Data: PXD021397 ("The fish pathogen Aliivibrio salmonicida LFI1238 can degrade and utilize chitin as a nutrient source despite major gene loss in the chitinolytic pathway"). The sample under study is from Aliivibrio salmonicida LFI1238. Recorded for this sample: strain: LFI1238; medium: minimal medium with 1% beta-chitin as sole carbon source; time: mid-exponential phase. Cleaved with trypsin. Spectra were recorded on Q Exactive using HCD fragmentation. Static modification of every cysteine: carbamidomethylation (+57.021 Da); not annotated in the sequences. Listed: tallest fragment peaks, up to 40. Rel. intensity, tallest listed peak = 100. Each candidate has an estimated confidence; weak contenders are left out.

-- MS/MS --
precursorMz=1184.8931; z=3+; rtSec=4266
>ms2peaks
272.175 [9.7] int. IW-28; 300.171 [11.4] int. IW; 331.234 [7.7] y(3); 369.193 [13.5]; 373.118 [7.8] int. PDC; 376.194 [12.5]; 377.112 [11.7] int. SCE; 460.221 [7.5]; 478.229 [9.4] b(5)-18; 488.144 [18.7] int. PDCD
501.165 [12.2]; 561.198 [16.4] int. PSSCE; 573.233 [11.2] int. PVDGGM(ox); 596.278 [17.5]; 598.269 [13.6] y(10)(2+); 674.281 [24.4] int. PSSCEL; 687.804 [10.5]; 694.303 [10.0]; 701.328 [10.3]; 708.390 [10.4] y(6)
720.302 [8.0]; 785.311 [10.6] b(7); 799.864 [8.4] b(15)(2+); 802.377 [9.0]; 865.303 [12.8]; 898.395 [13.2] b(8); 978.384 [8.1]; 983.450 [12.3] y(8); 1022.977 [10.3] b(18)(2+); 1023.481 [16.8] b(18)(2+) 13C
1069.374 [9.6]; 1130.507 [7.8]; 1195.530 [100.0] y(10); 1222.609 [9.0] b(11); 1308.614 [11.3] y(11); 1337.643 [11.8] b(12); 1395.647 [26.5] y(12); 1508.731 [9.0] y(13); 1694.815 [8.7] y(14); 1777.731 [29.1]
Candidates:
  (pyro)-QLPSSCELKPVDGGM(ox)FIWLSLPDCDTFELAK	90%
Modifications: cyclisation to pyroglutamate on the N-terminus and oxidation on M15
Theoretical neutral mass: 3551.6663 Da
Intensity explained: 69%
Bonds covered: 13 of 30
From protein: Aminotransferase (VSAL_II0078, B6EQ64)
Residues: 300-330
Species: Aliivibrio salmonicida
Order not fixed by the main ion series: Q1-E7, K9-V11, G13-M15, F16-I17, P22-D23, C24-D25, T26-E28, L29-K31